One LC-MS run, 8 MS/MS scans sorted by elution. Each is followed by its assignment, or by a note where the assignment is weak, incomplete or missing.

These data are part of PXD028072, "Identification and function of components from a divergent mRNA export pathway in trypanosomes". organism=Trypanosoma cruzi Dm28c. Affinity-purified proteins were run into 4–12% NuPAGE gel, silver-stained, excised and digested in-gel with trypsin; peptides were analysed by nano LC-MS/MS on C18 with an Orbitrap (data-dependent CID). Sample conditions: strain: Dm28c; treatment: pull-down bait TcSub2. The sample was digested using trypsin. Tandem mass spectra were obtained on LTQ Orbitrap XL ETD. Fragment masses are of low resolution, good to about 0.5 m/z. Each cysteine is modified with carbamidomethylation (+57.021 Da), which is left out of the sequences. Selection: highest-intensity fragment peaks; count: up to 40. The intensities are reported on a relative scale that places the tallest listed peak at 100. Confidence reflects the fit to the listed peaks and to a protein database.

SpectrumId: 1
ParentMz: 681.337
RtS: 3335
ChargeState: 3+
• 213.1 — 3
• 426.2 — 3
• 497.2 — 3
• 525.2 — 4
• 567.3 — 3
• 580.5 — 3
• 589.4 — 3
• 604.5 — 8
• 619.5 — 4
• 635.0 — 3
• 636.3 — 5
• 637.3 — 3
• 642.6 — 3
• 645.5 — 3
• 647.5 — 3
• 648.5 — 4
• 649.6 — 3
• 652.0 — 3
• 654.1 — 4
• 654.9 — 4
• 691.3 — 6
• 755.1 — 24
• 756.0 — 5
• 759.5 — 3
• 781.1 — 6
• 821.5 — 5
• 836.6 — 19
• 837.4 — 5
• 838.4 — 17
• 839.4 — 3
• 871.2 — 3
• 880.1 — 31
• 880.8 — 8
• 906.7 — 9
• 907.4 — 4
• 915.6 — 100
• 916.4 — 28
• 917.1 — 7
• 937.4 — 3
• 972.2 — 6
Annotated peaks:
m/z 759.5: y7
m/z 619.5: y11(2+)
m/z 755.1: y14(2+)
m/z 836.6: y15(2+)
m/z 880.1: y16(2+)
m/z 915.6: y17(2+)
m/z 972.2: y18(2+)
m/z 213.1: b2
m/z 906.7: y17-H2O(2+)
Top candidate: VLASYGDVYISDAFGTAHR (90%)
Calculated mass: 2040.9905 Da
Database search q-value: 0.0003
Neutral mass: 2040.989 Da

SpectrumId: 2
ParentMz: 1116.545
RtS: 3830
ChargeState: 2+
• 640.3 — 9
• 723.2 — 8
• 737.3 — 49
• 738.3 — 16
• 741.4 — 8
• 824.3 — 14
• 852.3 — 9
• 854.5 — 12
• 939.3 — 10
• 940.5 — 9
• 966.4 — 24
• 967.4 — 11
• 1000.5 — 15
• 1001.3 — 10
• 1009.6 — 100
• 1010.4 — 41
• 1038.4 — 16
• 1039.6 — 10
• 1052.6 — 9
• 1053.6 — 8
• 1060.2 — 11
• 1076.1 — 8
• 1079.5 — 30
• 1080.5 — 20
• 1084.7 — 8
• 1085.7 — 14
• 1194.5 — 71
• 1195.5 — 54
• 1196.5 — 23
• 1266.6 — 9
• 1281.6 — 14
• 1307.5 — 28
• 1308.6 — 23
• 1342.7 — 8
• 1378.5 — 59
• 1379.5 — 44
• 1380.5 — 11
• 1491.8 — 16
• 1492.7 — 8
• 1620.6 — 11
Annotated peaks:
m/z 640.3: y5
m/z 737.3: y6
m/z 852.3: y7
m/z 966.4: y8
m/z 1079.5: y9
m/z 1194.5: y10
m/z 1307.5: y11
m/z 1378.5: y12
m/z 1491.8: y13
m/z 1620.6: y14
m/z 1009.6: y18(2+)
m/z 1060.2: y19(2+)
m/z 854.5: b8
m/z 1038.4: b10
m/z 1266.6: b12
m/z 1000.5: y18-H2O(2+)
m/z 723.2: b7-H2O
m/z 738.3: y6 13C
m/z 967.4: y8 13C
m/z 1039.6: b10 13C
m/z 1080.5: y9 13C
m/z 1195.5: y10 13C
m/z 1308.6: y11 13C
m/z 1379.5: y12 13C
m/z 1492.7: y13 13C
Top candidate: ITPDGQEIAIDINDPWSGYK (99%)
Calculated mass: 2231.0746 Da
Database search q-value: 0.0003
Neutral mass: 2231.075 Da

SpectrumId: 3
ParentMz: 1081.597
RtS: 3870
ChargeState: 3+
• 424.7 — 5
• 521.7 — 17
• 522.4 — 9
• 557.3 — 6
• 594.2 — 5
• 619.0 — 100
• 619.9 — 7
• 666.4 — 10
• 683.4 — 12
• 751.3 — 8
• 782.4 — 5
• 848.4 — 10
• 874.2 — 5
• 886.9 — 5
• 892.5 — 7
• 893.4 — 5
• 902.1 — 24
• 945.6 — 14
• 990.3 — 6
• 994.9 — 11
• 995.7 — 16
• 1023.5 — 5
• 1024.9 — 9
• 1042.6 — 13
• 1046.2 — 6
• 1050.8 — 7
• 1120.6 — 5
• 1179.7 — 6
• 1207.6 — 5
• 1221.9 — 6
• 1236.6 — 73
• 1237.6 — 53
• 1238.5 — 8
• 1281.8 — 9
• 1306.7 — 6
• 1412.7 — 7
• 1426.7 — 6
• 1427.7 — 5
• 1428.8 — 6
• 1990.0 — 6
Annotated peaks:
m/z 557.3: y5
m/z 751.3: y7
m/z 848.4: y8
m/z 424.7: y8(2+)
m/z 945.6: y9
m/z 1042.6: y10
m/z 521.7: y10(2+)
m/z 1236.6: y12
m/z 619.0: y12(2+)
m/z 683.4: b7
m/z 782.4: b16(2+)
m/z 666.4: b7-NH3
m/z 902.1: b19-H2O(2+)
m/z 1990.0: b21-NH3
m/z 994.9: b21-H2O(2+)
m/z 1237.6: y12 13C
Top candidate: VGSLNIVPTPLVSTNAASVSVPPPPPPPPPSTR (60%) or something else (40%)
Neutral mass: 3241.769 Da

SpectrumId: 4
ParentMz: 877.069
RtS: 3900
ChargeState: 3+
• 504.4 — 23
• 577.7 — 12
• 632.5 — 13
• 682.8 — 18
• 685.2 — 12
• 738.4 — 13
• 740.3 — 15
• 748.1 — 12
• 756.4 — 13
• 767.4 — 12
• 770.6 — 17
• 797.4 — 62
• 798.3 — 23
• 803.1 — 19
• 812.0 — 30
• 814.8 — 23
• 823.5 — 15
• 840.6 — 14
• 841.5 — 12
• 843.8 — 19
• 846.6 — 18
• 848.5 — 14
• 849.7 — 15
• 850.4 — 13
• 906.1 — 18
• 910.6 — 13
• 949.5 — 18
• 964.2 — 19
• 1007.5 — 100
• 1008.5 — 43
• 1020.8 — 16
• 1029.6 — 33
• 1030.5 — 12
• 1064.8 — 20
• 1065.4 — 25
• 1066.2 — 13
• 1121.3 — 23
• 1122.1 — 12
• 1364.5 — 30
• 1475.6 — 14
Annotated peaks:
m/z 797.4: y7
m/z 910.6: y8
m/z 1007.5: y9
m/z 504.4: y9(2+)
m/z 577.7: y10(2+)
m/z 964.2: y17(2+)
m/z 1121.3: y21(2+)
m/z 632.5: b7
m/z 1475.6: b15
m/z 738.4: b15(2+)
m/z 812.0: b16(2+)
m/z 685.2: b8-H2O
m/z 756.4: b9-H2O
m/z 803.1: b16-H2O(2+)
m/z 798.3: y7 13C
m/z 1008.5: y9 13C
Top candidate: ETSAATAAAQAEEDEFPLPDFGYAK (90%)
Calculated mass: 2628.1868 Da
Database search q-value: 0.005
Neutral mass: 2628.185 Da

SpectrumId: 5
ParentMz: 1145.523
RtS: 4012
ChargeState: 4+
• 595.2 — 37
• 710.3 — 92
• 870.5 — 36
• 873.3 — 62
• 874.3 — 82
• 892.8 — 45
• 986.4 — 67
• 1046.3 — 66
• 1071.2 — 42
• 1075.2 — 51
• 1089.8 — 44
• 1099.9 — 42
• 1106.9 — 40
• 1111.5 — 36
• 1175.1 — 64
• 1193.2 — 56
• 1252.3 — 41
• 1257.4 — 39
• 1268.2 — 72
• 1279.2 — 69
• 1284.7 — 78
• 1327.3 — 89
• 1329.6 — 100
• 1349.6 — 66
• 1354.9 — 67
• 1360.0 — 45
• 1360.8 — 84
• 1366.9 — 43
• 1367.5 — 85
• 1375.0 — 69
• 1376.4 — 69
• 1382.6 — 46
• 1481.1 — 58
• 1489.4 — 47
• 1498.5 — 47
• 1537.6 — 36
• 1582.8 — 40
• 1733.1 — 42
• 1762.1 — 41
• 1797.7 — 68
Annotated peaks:
m/z 595.2: y4
m/z 710.3: y5
m/z 873.3: y6
m/z 986.4: y7
m/z 1354.9: y22(2+)
m/z 1537.6: y25(2+)
m/z 1360.0: y34(3+)
m/z 1106.9: b20(2+)
m/z 1329.6: b24(2+)
m/z 1582.8: b28(2+)
m/z 1762.1: b31(2+)
m/z 1797.7: b32(2+)
Top candidate: VSDTVVEPYNTTLSVHQLVENSDESM(+15.99)CIDNEALYDICFR (90%)
Calculated mass: 4578.0513 Da
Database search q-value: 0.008
Neutral mass: 4578.063 Da

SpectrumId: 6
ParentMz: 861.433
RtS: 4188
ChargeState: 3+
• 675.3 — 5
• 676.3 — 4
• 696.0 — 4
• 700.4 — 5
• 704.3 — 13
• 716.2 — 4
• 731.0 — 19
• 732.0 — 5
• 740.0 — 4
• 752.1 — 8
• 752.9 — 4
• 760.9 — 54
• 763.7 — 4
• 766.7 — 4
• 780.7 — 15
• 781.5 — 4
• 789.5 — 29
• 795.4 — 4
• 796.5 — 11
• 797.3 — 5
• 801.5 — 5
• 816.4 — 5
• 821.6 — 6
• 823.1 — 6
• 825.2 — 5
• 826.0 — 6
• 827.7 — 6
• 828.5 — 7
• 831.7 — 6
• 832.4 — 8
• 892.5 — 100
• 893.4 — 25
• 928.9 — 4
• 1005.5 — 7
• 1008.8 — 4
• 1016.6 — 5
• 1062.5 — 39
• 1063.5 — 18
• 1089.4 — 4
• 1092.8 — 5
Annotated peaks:
m/z 795.4: y7
m/z 892.5: y8
m/z 1005.5: y9
m/z 1062.5: y10
m/z 704.3: b13(2+)
m/z 760.9: b14(2+)
m/z 789.5: b15(2+)
m/z 780.7: b15-H2O(2+) or b15-NH3(2+)
m/z 893.4: y8 13C
m/z 1063.5: y10 13C
Top candidate: AVDTQMAKDFADNLGIPFLETSAK (90%)
Calculated mass: 2581.2734 Da
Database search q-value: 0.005
Neutral mass: 2581.277 Da

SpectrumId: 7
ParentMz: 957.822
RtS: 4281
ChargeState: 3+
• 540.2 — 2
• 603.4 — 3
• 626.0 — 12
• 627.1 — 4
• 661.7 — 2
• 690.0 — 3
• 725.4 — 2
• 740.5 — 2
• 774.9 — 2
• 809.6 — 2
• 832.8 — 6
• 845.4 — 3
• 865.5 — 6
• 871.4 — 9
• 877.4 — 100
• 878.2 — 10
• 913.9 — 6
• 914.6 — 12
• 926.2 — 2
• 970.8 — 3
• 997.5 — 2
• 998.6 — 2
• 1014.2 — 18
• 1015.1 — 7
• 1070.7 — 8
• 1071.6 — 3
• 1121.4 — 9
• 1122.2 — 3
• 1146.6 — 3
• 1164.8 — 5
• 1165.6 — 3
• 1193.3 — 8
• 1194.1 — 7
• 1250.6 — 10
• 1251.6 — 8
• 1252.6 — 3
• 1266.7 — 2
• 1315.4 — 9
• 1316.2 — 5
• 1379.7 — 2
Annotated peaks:
m/z 540.2: y4
m/z 740.5: y6
m/z 997.5: y9
m/z 1250.6: y12
m/z 626.0: y12(2+)
m/z 690.0: y14(2+)
m/z 725.4: y15(2+)
m/z 774.9: y16(2+)
m/z 913.9: y18(2+)
m/z 970.8: y19(2+)
m/z 1014.2: y20(2+)
m/z 1070.7: y21(2+)
m/z 1121.4: y22(2+)
m/z 1164.8: y23(2+)
m/z 1193.3: y24(2+)
m/z 1266.7: y25(2+)
m/z 1315.4: y26(2+)
m/z 877.4: y26(3+)
m/z 845.4: b8
m/z 871.4: y26-H2O(3+) or y26-NH3(3+)
m/z 1251.6: y12 13C
Top candidate: ELPFGSTLSLYDVAGAPGVAADLSHIDR (99%)
Calculated mass: 2870.4450 Da
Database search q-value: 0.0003
Neutral mass: 2870.444 Da

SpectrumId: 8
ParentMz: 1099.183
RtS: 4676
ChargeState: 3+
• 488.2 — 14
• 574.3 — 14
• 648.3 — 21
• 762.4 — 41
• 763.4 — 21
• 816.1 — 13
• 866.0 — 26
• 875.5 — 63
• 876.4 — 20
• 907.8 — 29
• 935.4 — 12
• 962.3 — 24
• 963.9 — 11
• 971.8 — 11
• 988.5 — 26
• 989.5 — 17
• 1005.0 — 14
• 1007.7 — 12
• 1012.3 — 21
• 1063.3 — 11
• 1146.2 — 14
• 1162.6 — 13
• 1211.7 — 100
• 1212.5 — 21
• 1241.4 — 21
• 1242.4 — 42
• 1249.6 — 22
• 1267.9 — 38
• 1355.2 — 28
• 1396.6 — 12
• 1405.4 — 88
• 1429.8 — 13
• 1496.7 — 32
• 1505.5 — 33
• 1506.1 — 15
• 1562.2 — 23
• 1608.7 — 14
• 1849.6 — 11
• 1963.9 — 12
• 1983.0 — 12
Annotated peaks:
m/z 488.2: y4
m/z 648.3: y5
m/z 762.4: y6
m/z 875.5: y7
m/z 988.5: y8
m/z 907.8: y15(2+)
m/z 971.8: y16(2+)
m/z 1241.4: y21(2+)
m/z 1267.9: b24(2+)
m/z 763.4: y6 13C
m/z 876.4: y7 13C
m/z 989.5: y8 13C
Top candidate: GENGGPTTTPEELAQFFADCGQILNCTVLR (90%)
Calculated mass: 3294.5285 Da
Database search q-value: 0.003
Neutral mass: 3294.527 Da